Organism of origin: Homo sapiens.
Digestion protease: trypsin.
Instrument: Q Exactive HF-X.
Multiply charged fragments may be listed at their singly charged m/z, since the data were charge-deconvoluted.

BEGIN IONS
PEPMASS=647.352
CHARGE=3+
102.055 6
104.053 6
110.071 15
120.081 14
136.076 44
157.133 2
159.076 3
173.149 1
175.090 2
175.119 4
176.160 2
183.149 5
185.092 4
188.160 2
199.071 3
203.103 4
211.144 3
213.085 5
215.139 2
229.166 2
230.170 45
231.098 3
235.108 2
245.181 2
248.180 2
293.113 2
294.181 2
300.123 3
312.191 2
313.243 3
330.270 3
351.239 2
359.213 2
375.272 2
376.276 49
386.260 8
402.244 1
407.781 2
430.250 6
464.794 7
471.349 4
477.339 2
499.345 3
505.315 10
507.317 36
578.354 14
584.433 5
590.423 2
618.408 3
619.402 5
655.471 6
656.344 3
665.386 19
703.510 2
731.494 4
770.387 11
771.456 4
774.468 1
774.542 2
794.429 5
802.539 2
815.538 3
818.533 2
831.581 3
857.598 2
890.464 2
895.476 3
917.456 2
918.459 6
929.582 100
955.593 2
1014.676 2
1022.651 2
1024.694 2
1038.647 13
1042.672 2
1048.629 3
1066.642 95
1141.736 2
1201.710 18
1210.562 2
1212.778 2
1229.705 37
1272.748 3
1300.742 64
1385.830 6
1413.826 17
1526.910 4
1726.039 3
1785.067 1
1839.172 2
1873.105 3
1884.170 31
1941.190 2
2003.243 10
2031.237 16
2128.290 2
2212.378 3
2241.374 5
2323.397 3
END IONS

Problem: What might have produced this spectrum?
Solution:
  [TMT6plex]-EAPENFYEILEK[TMT6plex] 99%

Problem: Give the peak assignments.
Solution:
  376.276 y1
  505.315 y2
  618.408 y3
  359.213 b1
  430.250 b2
  656.344 b4
  770.387 b5
  917.456 b6
  102.055 E immonium
  120.081 F immonium
  136.076 Y immonium
  230.170 tag ion

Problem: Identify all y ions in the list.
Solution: y1, y2 and y3.